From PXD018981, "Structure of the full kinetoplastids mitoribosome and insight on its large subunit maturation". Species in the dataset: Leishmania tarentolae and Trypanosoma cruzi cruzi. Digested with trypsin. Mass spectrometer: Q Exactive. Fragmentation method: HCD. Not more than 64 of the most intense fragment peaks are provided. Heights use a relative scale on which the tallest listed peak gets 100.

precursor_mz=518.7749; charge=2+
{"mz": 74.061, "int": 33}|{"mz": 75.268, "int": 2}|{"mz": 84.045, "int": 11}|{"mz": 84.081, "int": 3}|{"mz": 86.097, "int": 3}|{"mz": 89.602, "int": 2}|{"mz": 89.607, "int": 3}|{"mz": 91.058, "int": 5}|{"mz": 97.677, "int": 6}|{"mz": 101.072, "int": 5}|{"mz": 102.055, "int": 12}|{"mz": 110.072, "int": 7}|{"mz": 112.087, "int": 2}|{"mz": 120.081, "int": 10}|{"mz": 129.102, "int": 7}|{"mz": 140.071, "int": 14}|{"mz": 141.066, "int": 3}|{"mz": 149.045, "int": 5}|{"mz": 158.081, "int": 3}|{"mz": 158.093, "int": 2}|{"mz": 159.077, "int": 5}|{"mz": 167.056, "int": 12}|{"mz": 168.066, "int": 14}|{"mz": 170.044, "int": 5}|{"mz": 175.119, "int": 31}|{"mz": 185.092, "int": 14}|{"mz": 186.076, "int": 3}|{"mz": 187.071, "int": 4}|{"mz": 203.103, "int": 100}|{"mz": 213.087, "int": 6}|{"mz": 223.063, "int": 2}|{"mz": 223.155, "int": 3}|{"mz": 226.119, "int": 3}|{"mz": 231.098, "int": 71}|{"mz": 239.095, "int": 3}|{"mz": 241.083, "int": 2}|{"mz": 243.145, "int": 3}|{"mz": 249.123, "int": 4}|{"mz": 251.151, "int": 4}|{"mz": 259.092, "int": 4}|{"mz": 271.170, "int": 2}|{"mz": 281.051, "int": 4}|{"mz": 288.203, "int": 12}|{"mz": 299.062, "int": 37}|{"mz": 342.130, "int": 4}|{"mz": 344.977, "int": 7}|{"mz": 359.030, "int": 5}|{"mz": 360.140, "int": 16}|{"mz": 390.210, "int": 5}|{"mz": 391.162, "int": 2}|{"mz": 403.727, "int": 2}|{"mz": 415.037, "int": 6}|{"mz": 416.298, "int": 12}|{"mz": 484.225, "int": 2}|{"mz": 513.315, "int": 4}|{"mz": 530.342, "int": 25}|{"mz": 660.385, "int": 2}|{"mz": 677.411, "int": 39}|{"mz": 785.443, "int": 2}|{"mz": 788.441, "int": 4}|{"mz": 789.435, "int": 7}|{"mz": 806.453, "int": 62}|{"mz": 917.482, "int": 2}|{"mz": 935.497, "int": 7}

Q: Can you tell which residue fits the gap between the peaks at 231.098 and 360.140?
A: A gap of 129.042 fits glutamate (E), residue mass 129.043.

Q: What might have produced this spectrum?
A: TEEFNKIR (prob. 0.99)

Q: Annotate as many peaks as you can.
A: 74.061 is a1, 84.045 is imm(E-H2O), 84.081 is imm(K-NH3), 86.097 is imm(L/I), 102.055 is imm(E), 112.087 is imm(R-NH3), 120.081 is imm(F), 158.093 is y1-NH3, 175.119 is y1, 203.103 is a2, 213.087 is b2-H2O, 231.098 is b2, 241.083 is int(EE-H2O), 243.145 is int(NK), 259.092 is int(EE), 288.203 is y2, 342.130 is b3-H2O, 360.140 is b3, 391.162 is int(EFN), 403.727 is y6++, 416.298 is y3, 513.315 is y4-NH3, 530.342 is y4, 660.385 is y5-NH3, 677.411 is y5, 788.441 is y6-H2O, 806.453 is y6, 917.482 is y7-H2O, 935.497 is y7

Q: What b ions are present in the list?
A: b2 and b3.

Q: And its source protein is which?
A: Uncharacterized protein (LtaPh_3642500, A0A640KVA3, Leishmania tarentolae), residues 82 to 89.

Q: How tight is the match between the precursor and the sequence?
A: By calculation the m/z is 518.7747, which means an error of +0.3 ppm.